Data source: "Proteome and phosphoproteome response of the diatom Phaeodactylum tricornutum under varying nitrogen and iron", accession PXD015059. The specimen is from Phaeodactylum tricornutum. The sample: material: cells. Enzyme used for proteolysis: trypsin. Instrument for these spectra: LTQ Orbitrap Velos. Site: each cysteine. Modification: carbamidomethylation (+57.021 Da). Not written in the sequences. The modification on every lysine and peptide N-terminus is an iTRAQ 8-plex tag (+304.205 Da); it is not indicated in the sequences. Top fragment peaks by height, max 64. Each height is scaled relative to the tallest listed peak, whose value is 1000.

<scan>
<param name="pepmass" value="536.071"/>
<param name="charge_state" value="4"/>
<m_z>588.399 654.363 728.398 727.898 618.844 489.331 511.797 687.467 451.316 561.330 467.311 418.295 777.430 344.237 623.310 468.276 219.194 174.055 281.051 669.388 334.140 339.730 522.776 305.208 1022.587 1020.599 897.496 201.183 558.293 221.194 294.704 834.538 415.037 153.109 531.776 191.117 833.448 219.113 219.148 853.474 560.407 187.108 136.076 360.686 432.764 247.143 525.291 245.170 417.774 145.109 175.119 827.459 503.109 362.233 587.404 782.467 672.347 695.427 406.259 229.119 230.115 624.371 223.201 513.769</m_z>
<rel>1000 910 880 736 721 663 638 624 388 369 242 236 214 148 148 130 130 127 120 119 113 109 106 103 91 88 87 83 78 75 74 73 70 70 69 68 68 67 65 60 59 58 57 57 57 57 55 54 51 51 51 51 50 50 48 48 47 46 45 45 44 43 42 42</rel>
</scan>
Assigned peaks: 175.119 -> y1 +R, 339.730 -> y3++ +KA, 432.764 -> y5++ +AD, 468.276 -> y6++ +A, 1022.587 -> y7 +S, 511.797 -> y7++, 561.330 -> y8++ +V, 618.844 -> y9++ +D, 654.363 -> y10++ +A, 727.898 -> y11++ +F, 777.430 -> y12++ +V, 418.295 -> b1 +I, 489.331 -> b2 +A, 588.399 -> b3 +V, 687.467 -> b4 +V, 834.538 -> b5 +F, 1020.599 -> b7 +AD, 853.474 -> y14-H2O++, 560.407 -> a3, 187.108 -> internal VS, 191.117 -> internal FA-CO, 219.113 -> internal FA, 219.148 -> internal VF-CO, 247.143 -> internal VF, 334.140 -> internal FAD, 728.398 -> y11++ isotope
Assignment: IAVVFADVSAADKAR (99%)
Chemical formula: C82[13C]14H161N25[15N]2O27 | Monoisotopic mass: 2140.2466 Da | Intensity explained: 72% | Bonds covered: 12 of 14 | Protein: DUF1995 domain-containing protein (PTTT1_LOCUS54651, A0A8J9SH41) | Neutral mass: 2140.255 Da